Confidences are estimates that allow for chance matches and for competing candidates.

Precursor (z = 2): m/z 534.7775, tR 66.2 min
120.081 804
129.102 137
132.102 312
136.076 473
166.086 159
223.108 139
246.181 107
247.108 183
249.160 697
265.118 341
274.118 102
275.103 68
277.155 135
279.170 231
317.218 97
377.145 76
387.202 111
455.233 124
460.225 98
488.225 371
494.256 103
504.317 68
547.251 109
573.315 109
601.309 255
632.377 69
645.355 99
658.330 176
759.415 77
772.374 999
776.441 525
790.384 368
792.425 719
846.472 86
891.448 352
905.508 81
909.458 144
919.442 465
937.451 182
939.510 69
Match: EYGRIGNFI, secure, 99%
Modifications: none
Chemical formula: C49H73N13O14
Theoretical neutral mass: 1067.5400 Da
Precursor mass error: +0.4 ppm
Matched intensity: 61%
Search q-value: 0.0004
Interpreted peaks: [(132.10, "y1"), (279.17, "y2"), (776.44, "y7"), (939.51, "y8"), (790.38, "b7"), (937.45, "b8"), (759.42, "y7-NH3"), (275.10, "b2-H2O"), (488.23, "b4-H2O"), (601.31, "b5-H2O"), (658.33, "b6-H2O"), (772.37, "b7-H2O"), (919.44, "b8-H2O"), (460.23, "b8-H2O++"), (265.12, "a2"), (909.46, "a8"), (120.08, "Imm-F"), (136.08, "Imm-Y")]

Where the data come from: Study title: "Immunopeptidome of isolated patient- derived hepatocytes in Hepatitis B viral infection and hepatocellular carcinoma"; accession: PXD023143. Organism(s): Homo sapiens. Sample conditions: extract: HLA-I bound peptides (immunoprecipitation). The analysis was done without digesting the sample with a protease. The spectra come from Orbitrap Fusion Lumos, and fragmentation was by HCD.